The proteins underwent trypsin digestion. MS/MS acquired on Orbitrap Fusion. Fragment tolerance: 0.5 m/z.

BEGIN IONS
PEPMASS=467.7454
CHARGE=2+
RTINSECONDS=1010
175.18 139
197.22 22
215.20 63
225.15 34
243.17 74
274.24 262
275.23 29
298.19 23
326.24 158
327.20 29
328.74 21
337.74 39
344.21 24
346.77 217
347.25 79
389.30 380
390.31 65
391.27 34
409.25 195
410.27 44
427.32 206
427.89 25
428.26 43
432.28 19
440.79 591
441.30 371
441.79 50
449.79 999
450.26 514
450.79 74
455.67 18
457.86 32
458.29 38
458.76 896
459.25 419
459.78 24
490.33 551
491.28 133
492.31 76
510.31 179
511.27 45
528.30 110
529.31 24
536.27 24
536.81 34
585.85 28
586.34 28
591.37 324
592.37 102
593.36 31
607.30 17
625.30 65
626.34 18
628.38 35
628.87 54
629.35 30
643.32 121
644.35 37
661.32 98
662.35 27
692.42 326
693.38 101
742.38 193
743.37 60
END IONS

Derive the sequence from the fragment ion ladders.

The precursor is at m/z 467.7454, its charge is 2+, and its neutral mass is 933.476 Da.

y series, C-terminal end first, starting from the mass of water plus a proton (19.018):
y1 175.18: +156.16 = R
y2 274.24: +99.06 = V
y3 389.30: +115.06 = D
y4 490.33: +101.03 = T
y5 591.37: +101.04 = T
y6 692.42: +101.05 = T
Intact peptide (MH+) less the final y ion: 242.06 = maybe E + L/I, or K/Q + N; order not shown

Stepping through the b ions from the N-terminus, beginning from a proton (1.007):
b2 243.17: +242.16 = maybe E + L/I, or K/Q + N; order not shown
b3 344.21: +101.04 = T
b? 661.32: +317.11 = maybe M + W; order not shown
The last b ion falls 255.15 short of MH+ minus water, which corresponds to maybe R + V; order not shown

The steps fix {242.16}TTTDVR, where a mass stands for residues that they leave open.

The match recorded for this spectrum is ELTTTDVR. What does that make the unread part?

The gap of 242.16 is EL, calculated 242.127.
Peptide mass: 933.477 Da (calculated).

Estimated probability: 99%
Labelled peaks:
175.18 y(1)
274.24 y(2)
389.30 y(3)
490.33 y(4)
591.37 y(5)
692.42 y(6)
346.77 y(6)++
243.17 b(2)
344.21 b(3)
661.32 b(6)
225.15 b(2)-H2O
326.24 b(3)-H2O
427.32 b(4)-H2O
528.30 b(5)-H2O
643.32 b(6)-H2O
742.38 b(7)-H2O
215.20 a(2)
458.76 parent-H2O++
390.31 y(3) M+1
491.28 y(4) M+1
529.31 b(5)-H2O M+1
592.37 y(5) M+1
644.35 b(6)-H2O M+1
662.35 b(6) M+1
693.38 y(6) M+1
743.37 b(7)-H2O M+1